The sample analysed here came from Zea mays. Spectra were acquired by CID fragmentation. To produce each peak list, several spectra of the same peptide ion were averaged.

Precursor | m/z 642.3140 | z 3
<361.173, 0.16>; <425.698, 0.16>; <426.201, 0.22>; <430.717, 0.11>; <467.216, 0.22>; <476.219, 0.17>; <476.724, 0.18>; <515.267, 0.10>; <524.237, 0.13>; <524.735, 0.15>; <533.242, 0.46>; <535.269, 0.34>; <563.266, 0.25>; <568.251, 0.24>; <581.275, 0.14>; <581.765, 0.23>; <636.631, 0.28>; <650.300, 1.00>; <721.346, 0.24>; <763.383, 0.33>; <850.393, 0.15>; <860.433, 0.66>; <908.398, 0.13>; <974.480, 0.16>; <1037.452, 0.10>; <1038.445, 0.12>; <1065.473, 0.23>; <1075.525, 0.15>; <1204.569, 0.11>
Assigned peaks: 563.266 = y4, 650.300 = y5 +S, 763.383 = y6 +L, 860.433 = y7 +P, 430.717 = y7^2+, 974.480 = y8 +N, 1075.525 = y9 +T, 1204.569 = y10 +E, 535.269 = b4, 721.346 = b5 +W, 361.173 = b5^2+, 850.393 = b6 +E, 425.698 = b6^2+, 476.219 = b7^2+ +T, 1065.473 = b8 +N, 533.242 = b8^2+, 581.765 = b9^2+ +P, 467.216 = b7-H2O^2+, 524.237 = b8-H2O^2+, 524.735 = b8-NH3^2+, 636.631 = prec-NH3^3+, 476.724 = b7^2+ isotope
Shortlist: {"HLFHWETNPLSWAMR": "99%"}
Modified residues: none; Formula: C90H125N25O21S; Monoisotopic mass: 1923.9203 Da; Share of listed intensity explained: 85%; Residues whose order the peaks leave open: H1-H4, W12-R15